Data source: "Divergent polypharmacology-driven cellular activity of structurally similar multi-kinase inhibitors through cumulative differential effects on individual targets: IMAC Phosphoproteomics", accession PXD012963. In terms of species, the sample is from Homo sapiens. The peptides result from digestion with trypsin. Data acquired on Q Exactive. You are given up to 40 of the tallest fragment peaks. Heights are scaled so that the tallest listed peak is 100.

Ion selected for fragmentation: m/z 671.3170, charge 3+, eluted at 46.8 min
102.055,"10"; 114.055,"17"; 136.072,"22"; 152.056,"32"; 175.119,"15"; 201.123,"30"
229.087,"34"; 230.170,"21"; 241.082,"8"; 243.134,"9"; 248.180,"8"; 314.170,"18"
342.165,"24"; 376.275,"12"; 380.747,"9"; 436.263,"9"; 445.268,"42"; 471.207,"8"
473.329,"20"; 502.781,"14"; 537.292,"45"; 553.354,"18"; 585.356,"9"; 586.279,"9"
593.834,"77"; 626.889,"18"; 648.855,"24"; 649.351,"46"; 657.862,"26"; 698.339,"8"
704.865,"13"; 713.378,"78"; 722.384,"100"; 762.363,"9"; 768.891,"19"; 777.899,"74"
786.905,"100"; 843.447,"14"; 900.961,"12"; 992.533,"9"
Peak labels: y1 +R = 175.12, y4²⁺ +EK(tmt)V = 380.75, y5²⁺ +E = 445.27, y6²⁺ +D = 502.78, y7²⁺ +S(ph) = 586.28, b1 +(ac)-A = 114.06, b3 +DL = 342.17, b4 +E = 471.21, y5-H2O²⁺ = 436.26, y7-H3PO4²⁺ = 537.29, y8-H3PO4²⁺ = 593.83, y9-H3PO4²⁺ = 657.86, y9-NH3²⁺ = 698.34, y10-H3PO4²⁺ = 722.38, y10-H2O²⁺ = 762.36, y11-H3PO4²⁺ = 786.91, y12-H3PO4²⁺ = 843.45, y13-H3PO4²⁺ = 900.96, a3 = 314.17, int LE = 243.13, imm. E = 102.06, intact tag = 230.17
ID: (ac)-ADLEEQLS(ph)DEEK(tmt)VR
Certainty: 0.99
Precursor error: -2.9 ppm
Matched intensity: 56%
Bond coverage: 8 of 13
Source protein: F-actin-capping protein subunit alpha-2 (CAPZA2, P47755)
Location: 2-15
Organism: Homo sapiens
Residues the ladder does not order: D2-L3, E5-L7, E11-V13